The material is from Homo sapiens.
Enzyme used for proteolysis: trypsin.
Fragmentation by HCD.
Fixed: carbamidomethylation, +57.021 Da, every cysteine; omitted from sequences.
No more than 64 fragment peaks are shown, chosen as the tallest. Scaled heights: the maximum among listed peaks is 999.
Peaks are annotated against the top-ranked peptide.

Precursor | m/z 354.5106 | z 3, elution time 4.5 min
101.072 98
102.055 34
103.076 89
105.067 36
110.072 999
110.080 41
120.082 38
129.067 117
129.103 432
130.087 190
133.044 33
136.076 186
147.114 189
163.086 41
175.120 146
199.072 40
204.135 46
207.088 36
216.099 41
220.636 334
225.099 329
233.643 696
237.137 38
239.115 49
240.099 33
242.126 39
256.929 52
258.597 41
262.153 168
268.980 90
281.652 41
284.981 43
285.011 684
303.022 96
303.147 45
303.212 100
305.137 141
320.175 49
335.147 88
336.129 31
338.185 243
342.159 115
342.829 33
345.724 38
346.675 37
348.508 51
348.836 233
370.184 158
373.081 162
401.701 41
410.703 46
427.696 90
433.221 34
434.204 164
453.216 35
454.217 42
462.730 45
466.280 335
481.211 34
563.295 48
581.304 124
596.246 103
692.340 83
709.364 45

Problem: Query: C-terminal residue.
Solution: Lysine (K)

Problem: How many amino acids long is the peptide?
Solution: Its length is 8 residues.

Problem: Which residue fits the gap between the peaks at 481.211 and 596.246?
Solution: The spacing of 115.035 matches aspartate (D), whose residue mass is 115.027.

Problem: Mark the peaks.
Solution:
- y1+ +K, 147.114
- y2+ +R, 303.212
- y3+ +Y, 466.280
- y3++, 233.643
- y4+ +D, 581.304
- y5+ +Q, 709.364
- y7++ +SQ, 462.730
- b2+ +HS, 225.099
- b4+ +QQ, 481.211
- b5+ +D, 596.246
- y1-H2O+, 129.103
- y1-NH3+, 130.087
- y4-H2O+, 563.295
- y5-NH3+, 692.340
- y5-NH3++, 346.675
- y6-NH3++, 410.703
- y7-NH3++, 454.217
- b2-H2O+, 207.088
- b3-H2O+, 335.147
- b3-NH3+, 336.129
- parent-H2O+++, 348.508
- parent-NH3+++, 348.836
- internal-SQ, 216.099
- internal-YR, 320.175
- imm. Q, 101.072
- imm. H, 110.072
- imm. Y, 136.076

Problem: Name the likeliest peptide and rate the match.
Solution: HSQQDYRK - 0.99

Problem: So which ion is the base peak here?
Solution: m/z 110.072 is assigned as imm. H, that is, the immonium ion of histidine.

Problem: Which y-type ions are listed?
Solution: y1, y2, y3, y4, y5 and y7.

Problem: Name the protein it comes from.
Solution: Inositol 1,4,5-trisphosphate-gated calcium channel ITPR1 (ITPR1, Q14643), residues 562 to 569; number of other genes with the same peptide: 1.

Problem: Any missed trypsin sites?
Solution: missed=1; after R7.